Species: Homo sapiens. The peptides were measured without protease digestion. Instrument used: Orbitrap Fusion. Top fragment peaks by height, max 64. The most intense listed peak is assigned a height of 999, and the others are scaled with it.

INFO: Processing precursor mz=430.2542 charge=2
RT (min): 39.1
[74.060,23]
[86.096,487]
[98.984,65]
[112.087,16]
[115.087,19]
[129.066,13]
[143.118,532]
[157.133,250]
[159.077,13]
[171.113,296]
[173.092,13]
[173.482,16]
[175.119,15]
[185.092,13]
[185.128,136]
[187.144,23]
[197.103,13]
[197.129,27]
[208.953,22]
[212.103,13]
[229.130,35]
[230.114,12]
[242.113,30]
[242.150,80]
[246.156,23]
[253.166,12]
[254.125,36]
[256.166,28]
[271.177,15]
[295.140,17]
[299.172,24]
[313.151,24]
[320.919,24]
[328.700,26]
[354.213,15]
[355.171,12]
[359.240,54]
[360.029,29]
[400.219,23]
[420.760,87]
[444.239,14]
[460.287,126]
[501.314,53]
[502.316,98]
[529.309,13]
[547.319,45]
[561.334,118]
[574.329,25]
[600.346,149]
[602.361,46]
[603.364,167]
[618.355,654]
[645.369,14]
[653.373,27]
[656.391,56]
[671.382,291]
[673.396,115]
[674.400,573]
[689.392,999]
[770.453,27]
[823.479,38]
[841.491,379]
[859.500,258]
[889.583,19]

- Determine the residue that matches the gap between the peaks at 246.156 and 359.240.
  Gap: 113.084 | Match: leucine or isoleucine (L/I) | Residue mass: 113.084

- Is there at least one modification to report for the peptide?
  None.

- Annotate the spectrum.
  y2 246.156
y3 359.240
y4 460.287
y5 561.334
y6 618.355
y7 689.392
b2 171.113
b3 242.150
b4 299.172
b5 400.219
b8 770.453
y2-NH3 229.130
y6-H2O 600.346
y7-H2O 671.382
a2 143.118
a4 271.177
prec 859.500
internal AG 129.066
internal GT 159.077
internal AGT-H2O 212.103
internal AGT 230.114
T immonium 74.060
L/I immonium 86.096
R-NH3 immonium 112.087

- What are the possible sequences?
  GLAGTTIRA
Reliability: 0.99
Likely co-fragmented peptide: AIATGGRIV, 2+, precursor 429.26. Ions: b2 185.128, b3 256.166, y5 501.314, y6 602.361, y7 673.396